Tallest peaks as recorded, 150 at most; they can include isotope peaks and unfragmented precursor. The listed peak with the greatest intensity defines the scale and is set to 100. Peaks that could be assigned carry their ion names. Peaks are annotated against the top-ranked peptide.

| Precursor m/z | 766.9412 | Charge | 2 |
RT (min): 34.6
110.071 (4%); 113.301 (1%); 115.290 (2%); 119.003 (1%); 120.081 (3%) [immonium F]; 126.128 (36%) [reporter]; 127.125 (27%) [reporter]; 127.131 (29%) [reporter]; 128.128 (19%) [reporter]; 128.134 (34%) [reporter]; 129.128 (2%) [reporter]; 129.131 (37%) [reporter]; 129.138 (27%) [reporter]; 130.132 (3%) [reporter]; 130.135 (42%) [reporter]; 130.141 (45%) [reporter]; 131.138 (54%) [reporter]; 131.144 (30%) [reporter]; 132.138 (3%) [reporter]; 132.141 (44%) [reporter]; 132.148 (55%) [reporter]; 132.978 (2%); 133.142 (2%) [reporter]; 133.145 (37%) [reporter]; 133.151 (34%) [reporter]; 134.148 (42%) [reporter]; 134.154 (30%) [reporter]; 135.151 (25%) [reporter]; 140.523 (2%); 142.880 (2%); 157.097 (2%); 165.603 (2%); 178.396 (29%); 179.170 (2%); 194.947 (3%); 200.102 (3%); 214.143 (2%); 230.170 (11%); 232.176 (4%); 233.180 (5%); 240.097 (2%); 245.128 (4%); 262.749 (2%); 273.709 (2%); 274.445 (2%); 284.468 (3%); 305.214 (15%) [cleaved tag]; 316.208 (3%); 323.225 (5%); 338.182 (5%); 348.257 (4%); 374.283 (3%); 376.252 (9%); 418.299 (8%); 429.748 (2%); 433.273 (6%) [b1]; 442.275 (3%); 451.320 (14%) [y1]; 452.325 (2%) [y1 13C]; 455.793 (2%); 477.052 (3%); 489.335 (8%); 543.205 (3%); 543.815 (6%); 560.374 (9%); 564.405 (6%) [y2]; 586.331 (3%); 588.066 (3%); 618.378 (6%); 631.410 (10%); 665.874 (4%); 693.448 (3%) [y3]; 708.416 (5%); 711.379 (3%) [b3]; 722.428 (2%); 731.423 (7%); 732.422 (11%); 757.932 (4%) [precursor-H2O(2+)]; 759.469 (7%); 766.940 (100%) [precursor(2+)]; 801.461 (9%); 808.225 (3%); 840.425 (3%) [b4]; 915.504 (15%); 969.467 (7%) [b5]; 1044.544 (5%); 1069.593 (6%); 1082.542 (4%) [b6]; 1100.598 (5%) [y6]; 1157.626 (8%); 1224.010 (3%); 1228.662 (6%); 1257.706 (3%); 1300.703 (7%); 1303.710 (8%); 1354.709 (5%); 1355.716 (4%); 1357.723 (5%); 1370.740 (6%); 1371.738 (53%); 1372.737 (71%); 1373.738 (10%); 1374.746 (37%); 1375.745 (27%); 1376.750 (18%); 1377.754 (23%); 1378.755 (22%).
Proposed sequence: [TMTpro]-QFMEELK[TMTpro]
Reliability: 90%
Not ruled out: none close
Precursor error: +7.4 ppm | Explained intensity: 59% | Bond coverage: 5 of 6 | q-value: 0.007 | Protein: Cell division control protein 3 (CDC3, P32457) | Protein's organism: Saccharomyces cerevisiae | Observed mass: 1531.868 Da

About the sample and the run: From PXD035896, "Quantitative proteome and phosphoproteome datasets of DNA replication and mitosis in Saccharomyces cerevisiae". Sample species: Saccharomyces cerevisiae. Recorded for this sample: strain: W303; material: cells; genotype: wild type; medium: YEPD (yeast extract, peptone, glucose); method: TMT isobaric labelling. Proteins were proteolysed with trypsin. These are HCD spectra.